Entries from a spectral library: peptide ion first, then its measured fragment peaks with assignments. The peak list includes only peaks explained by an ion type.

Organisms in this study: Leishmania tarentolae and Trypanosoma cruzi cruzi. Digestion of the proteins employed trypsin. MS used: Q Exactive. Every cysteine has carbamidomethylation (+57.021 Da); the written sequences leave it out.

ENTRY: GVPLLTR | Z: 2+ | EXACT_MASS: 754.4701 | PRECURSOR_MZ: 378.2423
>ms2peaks
m/z 70.0660 intensité 1.000 <Imm-P>
m/z 129.1027 intensité 0.648 <a2>
m/z 389.2514 intensité 0.352 <y3>
m/z 183.1497 intensité 0.295 <internal PL-CO>
m/z 72.0816 intensité 0.280 <Imm-V>
m/z 502.3368 intensité 0.240 <y4>
m/z 86.0971 intensité 0.212 <Imm-L/I>
m/z 599.3887 intensité 0.208 <y5>
m/z 211.1445 intensité 0.179 <internal PL>
m/z 157.0973 intensité 0.114 <b2>
m/z 300.1983 intensité 0.100 <y5^2>
m/z 175.1195 intensité 0.055 <y1>
m/z 276.1667 intensité 0.048 <y2>
m/z 324.2281 intensité 0.031 <internal PLL>
m/z 372.2260 intensité 0.026 <y3-NH3>
m/z 112.0874 intensité 0.017 <Imm-R-NH3>
$$$$
P(correct): 99%

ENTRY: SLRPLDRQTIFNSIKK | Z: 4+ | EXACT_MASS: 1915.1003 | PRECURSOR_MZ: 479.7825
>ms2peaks
m/z 534.3022 intensité 1.000 <b9^2>
m/z 590.8435 intensité 0.622 <b10^2>
m/z 589.3668 intensité 0.602 <y5>
m/z 173.1284 intensité 0.574 <a2>
m/z 275.2079 intensité 0.574 <y2>
m/z 475.3241 intensité 0.548 <y4>
m/z 736.4341 intensité 0.347 <y6>
m/z 147.1128 intensité 0.330 <y1>
m/z 572.3391 intensité 0.312 <y5-NH3>
m/z 664.8799 intensité 0.253 <b11^2 M+1>
m/z 719.4093 intensité 0.238 <y6-NH3>
m/z 483.7774 intensité 0.224 <b8^2>
m/z 357.2237 intensité 0.219 <b3>
m/z 525.2966 intensité 0.193 <b9-H2O^2>
m/z 664.3776 intensité 0.188 <b11^2>
m/z 388.2912 intensité 0.167 <y3>
m/z 257.1978 intensité 0.165 <y2-H2O>
m/z 682.3846 intensité 0.145 <b6>
m/z 201.1234 intensité 0.136 <b2>
m/z 262.1190 intensité 0.133 <internal FN>
m/z 721.4016 intensité 0.130 <b12^2>
m/z 242.1863 intensité 0.129 <internal IK>
m/z 315.1661 intensité 0.120 <internal NSI>
m/z 215.1395 intensité 0.118 <internal TI>
m/z 331.1401 intensité 0.115 <internal FNS-H2O>
m/z 349.1508 intensité 0.104 <internal FNS>
m/z 419.7475 intensité 0.091 <b7^2>
$$$$
P(correct): 99%